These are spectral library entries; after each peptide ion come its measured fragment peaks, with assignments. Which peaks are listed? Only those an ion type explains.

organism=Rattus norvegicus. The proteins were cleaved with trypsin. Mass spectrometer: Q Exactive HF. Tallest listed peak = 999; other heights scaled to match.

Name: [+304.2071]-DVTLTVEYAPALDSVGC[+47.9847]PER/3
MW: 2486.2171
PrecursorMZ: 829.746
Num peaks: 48
136.0756 262 imm(Y)
141.1022 28 int AP-CO
169.0971 47 int AP
173.1283 30 int VT-CO
175.1188 210 y1
201.1233 39 int VT
227.1026 10 int PE
229.1182 44 int VE
265.1181 20 int EY-CO
282.1813 18 int PAL
286.1511 24 y2-H2O
293.1133 14 int EY
304.1615 61 y2
305.2142 10 intact tag
330.1658 32 int TVE
383.2038 78 y3-H2O
384.1877 22 y3-NH3
397.2080 41 int PALD
401.2142 999 y3
420.2414 45 b1
484.2401 12 int PALDS
519.3095 82 b2
534.1973 25 y4-H2O
552.2079 56 y4
602.3468 59 b3-H2O
609.2296 35 y5
620.3574 209 b3
705.4471 22 a4
708.2980 14 y6
715.4311 76 b4-H2O
733.4414 269 b4
795.3301 42 y7
806.4933 22 a5
816.4783 699 b5-H2O
834.4888 382 b5
905.5619 10 a6
910.3570 21 y8
915.5469 295 b6-H2O
933.5574 117 b6
1023.4405 20 y9
1034.6058 17 a7
1044.5896 29 b7-H2O
1062.6003 391 b7
1173.5193 23 y11-H2O
1191.5306 174 y11
1225.6639 58 b8
1262.5688 13 y12
1296.7015 50 b9
Probability: 90%

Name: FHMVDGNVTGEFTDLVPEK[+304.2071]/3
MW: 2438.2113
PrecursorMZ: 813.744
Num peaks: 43
110.0712 64 imm(H)
120.0807 162 imm(F)
159.0763 17 int TG
187.0712 26 int GE
199.1076 37 int PE-CO
201.1232 16 int VT
217.0818 13 int TD
227.1026 19 int PE
249.1232 16 b4-H2O++
285.1346 69 b2
288.1190 35 int TGE
305.2144 29 intact tag
334.1397 14 int GEF
346.1397 32 int FTD-H2O
364.1504 35 int FTD
416.1748 76 b3
435.1870 13 int TGEF
451.3198 190 y1
562.3519 19 y2-H2O
580.3624 113 y2
630.2707 42 b5
659.4057 13 y3-H2O
677.4152 999 y3
687.2916 16 b6
773.3392 13 a7
776.4838 63 y4
801.3347 106 b7
872.4078 33 a8
883.3740 17 b8-NH3
900.4030 188 b8
983.4384 66 b9-H2O
1001.4507 98 b9
1040.4598 30 b10-H2O
1058.4722 61 b10
1159.5212 22 a11
1170.4897 34 b11-NH3
1187.5146 207 b11
1317.5641 12 b12-NH3
1334.5833 36 b12
1435.6320 18 b13
1532.6464 24 b14-H2O
1550.6577 87 b14
1663.7426 22 b15
Probability: 99%

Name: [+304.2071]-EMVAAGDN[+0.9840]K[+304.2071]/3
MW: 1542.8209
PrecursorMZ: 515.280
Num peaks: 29
115.0866 78 int AA-CO
143.0815 69 int AA
145.0608 48 int GD-CO
173.0556 76 int GD
200.1031 18 int AAG
203.0662 25 int DN[+0.9840]-CO
231.0610 32 int DN[+0.9840]
244.0928 55 int AGD
288.0828 22 int GDN[+0.9840]
305.2144 191 intact tag
359.1196 15 int AGDN[+0.9840]
406.2621 37 a1
434.2569 461 b1
451.3200 472 y1
537.3025 99 a2
565.2975 999 b2
566.3469 340 y2
636.3711 166 a3
646.3565 14 b3-H2O
663.3622 41 y3-H2O
664.3659 824 b3
681.3723 129 y3
707.4086 42 a4
720.3844 45 y4-H2O
735.4048 469 b4
738.3953 252 y4
806.4400 32 b5
809.4328 73 y5
880.4692 21 y6
Probability: 99%